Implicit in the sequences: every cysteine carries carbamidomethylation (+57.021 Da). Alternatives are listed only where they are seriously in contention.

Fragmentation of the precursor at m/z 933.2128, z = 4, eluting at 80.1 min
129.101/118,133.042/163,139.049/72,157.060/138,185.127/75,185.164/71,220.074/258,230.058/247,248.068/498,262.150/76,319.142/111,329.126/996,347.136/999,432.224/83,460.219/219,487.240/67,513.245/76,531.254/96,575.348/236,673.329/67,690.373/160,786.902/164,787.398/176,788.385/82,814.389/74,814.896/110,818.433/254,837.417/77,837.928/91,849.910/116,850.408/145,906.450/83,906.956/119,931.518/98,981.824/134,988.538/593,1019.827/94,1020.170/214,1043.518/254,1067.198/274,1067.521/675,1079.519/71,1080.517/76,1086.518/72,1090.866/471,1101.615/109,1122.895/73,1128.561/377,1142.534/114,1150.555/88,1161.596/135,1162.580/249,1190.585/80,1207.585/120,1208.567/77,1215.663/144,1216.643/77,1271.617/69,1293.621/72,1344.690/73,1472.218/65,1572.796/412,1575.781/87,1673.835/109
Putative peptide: CSVLAAANPVYGRYDQYKTPMENIGLQDSLLSR [near certain, 99%]
PTMs: only the fixed ones
Chemical formula: C162H257N45O52S2
Mass error: -1.9 ppm
Bond coverage: 19 of 32
Taxon: Homo sapiens
Observed mass: 3728.822 Da
Interpreted peaks:
133.042  a1
185.127  int. LA
220.074  a2
230.058  b2-H2O
248.068  b2
262.150  y2
319.142  a3
329.126  b3-H2O
347.136  b3
432.224  a4
460.219  b4
513.245  b5-H2O
531.254  b5
575.348  y5
673.329  b7
690.373  y6
786.902  y14++
787.398  y14++ isotope
818.433  y7
837.417  y15++
931.518  y8
981.824  y25+++
988.538  y9
1019.827  y26+++
1020.170  y26+++ isotope
1043.518  y27+++
1067.198  y28+++
1079.519  b19++
1090.866  y29+++
1101.615  y10
1128.561  y30+++
1161.596  y31+++
1190.585  y32+++
1215.663  y11
1344.690  y12
1472.218  y25++
1572.796  y14
1673.835  y15

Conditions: The sample was prepared from Homo sapiens. Sample conditions: extract: whole proteome; method: triplex SILAC (light/medium/heavy), basic reversed-phase fractionation, Q Exactive; silac mix: light lenalidomide 1 uM, medium lenalidomide 10 uM, heavy DMSO; fraction: 23. The peptides come from proteins digested with trypsin. Peptides were fragmented with HCD.